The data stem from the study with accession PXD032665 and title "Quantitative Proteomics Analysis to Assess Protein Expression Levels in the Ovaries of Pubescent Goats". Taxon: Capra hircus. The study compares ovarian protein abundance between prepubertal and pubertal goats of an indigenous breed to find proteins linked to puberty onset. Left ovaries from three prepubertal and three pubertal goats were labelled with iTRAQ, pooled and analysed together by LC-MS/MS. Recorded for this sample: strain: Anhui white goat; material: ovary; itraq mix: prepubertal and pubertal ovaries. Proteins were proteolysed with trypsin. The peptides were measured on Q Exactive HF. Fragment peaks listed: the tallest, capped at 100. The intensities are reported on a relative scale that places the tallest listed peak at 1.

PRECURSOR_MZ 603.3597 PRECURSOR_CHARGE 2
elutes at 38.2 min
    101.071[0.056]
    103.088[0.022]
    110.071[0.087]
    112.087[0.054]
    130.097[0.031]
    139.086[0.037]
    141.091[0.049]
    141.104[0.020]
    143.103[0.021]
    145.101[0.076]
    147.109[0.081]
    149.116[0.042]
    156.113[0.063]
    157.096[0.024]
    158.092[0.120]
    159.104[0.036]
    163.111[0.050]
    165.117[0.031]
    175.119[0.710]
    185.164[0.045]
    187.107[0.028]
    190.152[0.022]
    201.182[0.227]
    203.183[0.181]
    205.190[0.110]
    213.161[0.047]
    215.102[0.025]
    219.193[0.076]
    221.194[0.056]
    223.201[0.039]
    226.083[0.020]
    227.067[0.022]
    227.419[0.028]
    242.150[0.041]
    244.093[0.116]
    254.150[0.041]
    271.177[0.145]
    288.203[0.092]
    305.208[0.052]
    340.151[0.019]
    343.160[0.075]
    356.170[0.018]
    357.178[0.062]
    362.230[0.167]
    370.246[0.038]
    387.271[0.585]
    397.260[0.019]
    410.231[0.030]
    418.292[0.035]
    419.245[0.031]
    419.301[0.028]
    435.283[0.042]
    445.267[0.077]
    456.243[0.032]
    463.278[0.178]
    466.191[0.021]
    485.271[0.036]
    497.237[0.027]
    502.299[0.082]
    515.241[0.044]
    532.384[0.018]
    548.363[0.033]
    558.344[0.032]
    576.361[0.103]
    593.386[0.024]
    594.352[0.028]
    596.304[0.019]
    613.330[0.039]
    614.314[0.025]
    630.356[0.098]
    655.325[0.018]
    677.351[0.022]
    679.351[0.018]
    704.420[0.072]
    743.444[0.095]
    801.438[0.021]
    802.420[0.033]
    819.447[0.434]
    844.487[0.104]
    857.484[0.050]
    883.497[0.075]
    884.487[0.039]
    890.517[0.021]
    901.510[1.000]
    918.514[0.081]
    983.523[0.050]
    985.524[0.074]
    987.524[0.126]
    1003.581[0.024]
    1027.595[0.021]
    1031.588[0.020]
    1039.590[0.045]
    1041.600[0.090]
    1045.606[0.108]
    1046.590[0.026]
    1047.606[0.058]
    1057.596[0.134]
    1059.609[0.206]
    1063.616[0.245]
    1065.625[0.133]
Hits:
* [+304.2054]-GTIQDVLR (near certain)
Modified residues: an iTRAQ 8-plex tag on the N-terminus; Chemical formula: C45[13C]7H92N15[15N]O16; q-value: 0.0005; Measured neutral mass: 1204.705 Da
Assigned peaks: 101.071 immonium Q; 112.087 immonium R-NH3; 158.092 y1-NH3; 175.119 y1; 185.164 internal VL-CO; 187.107 internal DV-CO; 213.161 internal VL; 215.102 internal DV; 242.150 internal IQ; 244.093 internal QD; 271.177 y2-NH3; 288.203 y2; 343.160 internal QDV; 357.178 internal IQD; 362.230 b1; 370.246 y3-NH3; 387.271 y3; 435.283 a2; 445.267 b2-H2O; 456.243 internal IQDV; 463.278 b2; 485.271 y4-NH3; 502.299 y4; 548.363 a3; 558.344 b3-H2O; 576.361 b3; 594.352 precursor-H2O²⁺; 613.330 y5-NH3; 630.356 y5; 704.420 b4; 743.444 y6; 801.438 b5-H2O; 802.420 b5-NH3; 819.447 b5; 844.487 y7; 890.517 a6; 918.514 b6; 1031.588 b7